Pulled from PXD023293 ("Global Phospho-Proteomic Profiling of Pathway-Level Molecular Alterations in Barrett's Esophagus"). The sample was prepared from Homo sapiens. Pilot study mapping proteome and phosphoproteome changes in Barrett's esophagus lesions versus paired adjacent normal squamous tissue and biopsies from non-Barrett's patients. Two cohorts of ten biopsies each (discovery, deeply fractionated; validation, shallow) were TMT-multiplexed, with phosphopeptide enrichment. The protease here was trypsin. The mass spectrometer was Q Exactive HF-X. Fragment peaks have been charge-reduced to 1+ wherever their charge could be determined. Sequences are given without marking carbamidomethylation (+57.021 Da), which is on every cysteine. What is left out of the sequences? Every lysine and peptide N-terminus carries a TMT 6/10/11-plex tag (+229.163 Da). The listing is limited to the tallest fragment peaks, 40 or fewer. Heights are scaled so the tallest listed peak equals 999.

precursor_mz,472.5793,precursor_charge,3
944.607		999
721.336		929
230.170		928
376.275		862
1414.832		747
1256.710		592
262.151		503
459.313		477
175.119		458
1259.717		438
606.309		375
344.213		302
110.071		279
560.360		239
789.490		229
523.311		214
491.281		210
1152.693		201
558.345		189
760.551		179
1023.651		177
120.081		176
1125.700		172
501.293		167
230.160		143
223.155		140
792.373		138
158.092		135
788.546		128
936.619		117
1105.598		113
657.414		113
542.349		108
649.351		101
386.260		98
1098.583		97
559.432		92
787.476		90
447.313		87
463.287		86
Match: NFDDATM(+15.99)K (99%)
Mods: oxidation on M7
Calculated mass: 1414.7168 Da
Precursor error: -0.5 ppm
Share of listed intensity explained: 42%
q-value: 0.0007
Source protein: Calponin-2 (CNN2, Q99439)
Position in protein: 153-160
Protein's organism: Homo sapiens
Neutral mass: 1414.716 Da
Stretches of unproven order: none
Peak identities: 120.081 -> immonium F, 230.170 -> tag ion, 344.213 -> b1, 376.275 -> y1, 459.313 -> y2-CH4SO, 463.287 -> a2, 491.281 -> b2, 523.311 -> y2, 560.360 -> y3-CH4SO, 606.309 -> b3, 721.336 -> b4, 792.373 -> b5